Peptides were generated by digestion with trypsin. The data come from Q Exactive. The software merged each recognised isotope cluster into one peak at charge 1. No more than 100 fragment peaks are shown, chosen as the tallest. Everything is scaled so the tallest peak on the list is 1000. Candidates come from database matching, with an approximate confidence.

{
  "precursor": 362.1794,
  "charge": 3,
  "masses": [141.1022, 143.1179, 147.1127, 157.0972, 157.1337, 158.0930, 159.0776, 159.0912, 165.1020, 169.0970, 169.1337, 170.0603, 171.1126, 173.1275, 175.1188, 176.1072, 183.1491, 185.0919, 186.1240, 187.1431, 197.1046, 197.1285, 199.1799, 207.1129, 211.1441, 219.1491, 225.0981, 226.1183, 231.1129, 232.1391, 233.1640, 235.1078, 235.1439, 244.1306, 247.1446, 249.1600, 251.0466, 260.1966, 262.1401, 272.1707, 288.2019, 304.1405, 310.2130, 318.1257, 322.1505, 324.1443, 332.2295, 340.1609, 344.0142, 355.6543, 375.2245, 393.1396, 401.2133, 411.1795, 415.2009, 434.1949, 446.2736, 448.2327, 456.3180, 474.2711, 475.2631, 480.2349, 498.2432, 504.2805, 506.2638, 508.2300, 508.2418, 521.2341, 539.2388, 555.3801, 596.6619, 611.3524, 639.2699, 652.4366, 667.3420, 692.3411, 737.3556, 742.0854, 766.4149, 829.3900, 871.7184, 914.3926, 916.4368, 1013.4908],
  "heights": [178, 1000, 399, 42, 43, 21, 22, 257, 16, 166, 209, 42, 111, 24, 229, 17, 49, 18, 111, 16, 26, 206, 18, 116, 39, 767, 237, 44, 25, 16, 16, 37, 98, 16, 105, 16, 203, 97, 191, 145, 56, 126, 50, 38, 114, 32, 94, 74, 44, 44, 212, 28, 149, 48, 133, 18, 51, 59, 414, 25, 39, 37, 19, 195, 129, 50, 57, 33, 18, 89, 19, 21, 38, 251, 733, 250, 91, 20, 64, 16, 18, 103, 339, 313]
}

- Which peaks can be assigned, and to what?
  y(1) +K 147.1127; y(2) +D 262.1401; y(3) +L 375.2245; y(4) +M 506.2638; y(5) +W 692.3411; y(6) +H 829.3900; y(6)++ 415.2009; y(7) +S 916.4368; y(8) +P 1013.4908; b(2) +AP 169.0970; b(6)++ 355.6543; y(2)-H2O 244.1306; y(8)-H2O++ 498.2432; a(2) 141.1022; internal PSH-H2O 304.1405; internal PSH 322.1505; internal SHW 411.1795; internal PSHW 508.2300; internal PSHWM 639.2699; imm. W 159.0912

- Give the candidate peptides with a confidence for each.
  APSHWMLDK - 0.99